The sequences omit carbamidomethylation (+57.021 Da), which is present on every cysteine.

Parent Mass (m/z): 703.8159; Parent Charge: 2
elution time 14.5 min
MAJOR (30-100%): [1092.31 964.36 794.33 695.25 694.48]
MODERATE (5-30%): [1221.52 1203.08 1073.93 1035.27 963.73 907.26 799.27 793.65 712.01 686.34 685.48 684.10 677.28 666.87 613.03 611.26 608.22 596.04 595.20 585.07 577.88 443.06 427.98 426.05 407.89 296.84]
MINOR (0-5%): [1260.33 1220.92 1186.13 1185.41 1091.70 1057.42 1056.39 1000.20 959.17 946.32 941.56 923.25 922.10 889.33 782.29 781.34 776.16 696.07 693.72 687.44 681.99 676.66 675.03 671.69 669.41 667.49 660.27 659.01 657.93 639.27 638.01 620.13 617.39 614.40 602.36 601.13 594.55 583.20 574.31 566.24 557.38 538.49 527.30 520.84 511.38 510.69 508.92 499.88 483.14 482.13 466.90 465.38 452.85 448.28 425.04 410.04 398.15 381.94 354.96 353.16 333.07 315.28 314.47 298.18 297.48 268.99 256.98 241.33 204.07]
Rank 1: GQEGAGIVSCDEGK [99%]
Mods: only the fixed ones
Chemical formula: C55H91N17O24S
Theoretical neutral mass: 1405.6144 Da
Mass error: +2.1 ppm
From protein: Amidophosphoribosyltransferase (purF, A0A2T5IIH2)
Location: 38-51
Organism: Trichococcus patagoniensis
Interpreted peaks:
298.18: b3-NH3
333.07: y3
354.96: b4-NH3
425.04: b5-H2O
426.05: b5-NH3
443.06: b5
482.13: b6-H2O
595.20: b7-H2O
608.22: y5
611.26: y12^2
613.03: b7
677.28: y6-H2O
694.48: p-H2O^2
776.16: y7-H2O
782.29: b9-NH3
794.33: y7
799.27: b9
907.26: y8
946.32: y9-H2O
959.17: b10
964.36: y9
1035.27: y10
1092.31: y11
1185.41: b12-H2O
1221.52: y12
1260.33: b13

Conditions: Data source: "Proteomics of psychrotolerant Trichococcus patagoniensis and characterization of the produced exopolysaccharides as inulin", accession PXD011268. The sample originates from Trichococcus patagoniensis. Recorded for this sample: strain: DSM 18806T; material: cells; treatment: growth at 30 °C; extract: French press lysate, in-gel tryptic digest; fraction: gel slice b. The digestion used trypsin. The instrument was LTQ Orbitrap, and the fragmentation method was CID. The fragment scans are low resolution (about ±0.5 m/z).